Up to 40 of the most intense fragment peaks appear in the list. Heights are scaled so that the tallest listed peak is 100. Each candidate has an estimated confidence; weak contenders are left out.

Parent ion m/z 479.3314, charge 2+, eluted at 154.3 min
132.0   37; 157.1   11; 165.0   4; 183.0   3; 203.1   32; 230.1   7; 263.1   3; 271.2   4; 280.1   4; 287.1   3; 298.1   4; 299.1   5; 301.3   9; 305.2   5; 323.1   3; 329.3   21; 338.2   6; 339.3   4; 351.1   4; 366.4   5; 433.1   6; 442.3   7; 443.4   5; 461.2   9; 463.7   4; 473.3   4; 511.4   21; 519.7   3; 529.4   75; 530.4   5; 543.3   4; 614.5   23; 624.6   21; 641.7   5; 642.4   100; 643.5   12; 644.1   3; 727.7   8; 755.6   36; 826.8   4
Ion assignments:
132.0: y1
203.1: y2
329.3: b1
442.3: b2
529.4: b3
642.4: b4
755.6: b5
511.4: b3-18
624.6: b4-18
301.3: a1
614.5: a4
530.4: b3+i
643.5: b4+i
Possible sequences:
1. [TMT6plex]-VLSLLAL - 0.25
2. [TMT6plex]-VLSILAI - 0.25
3. [TMT6plex]-VISIIAL - 0.25
4. [TMT6plex]-VLSLLAI - 0.25

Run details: The sample under study is from Homo sapiens. Protein digestion was performed with trypsin. How were the spectra acquired? On Orbitrap Fusion, using HCD. Expect fragment mass errors of up to 0.5 m/z.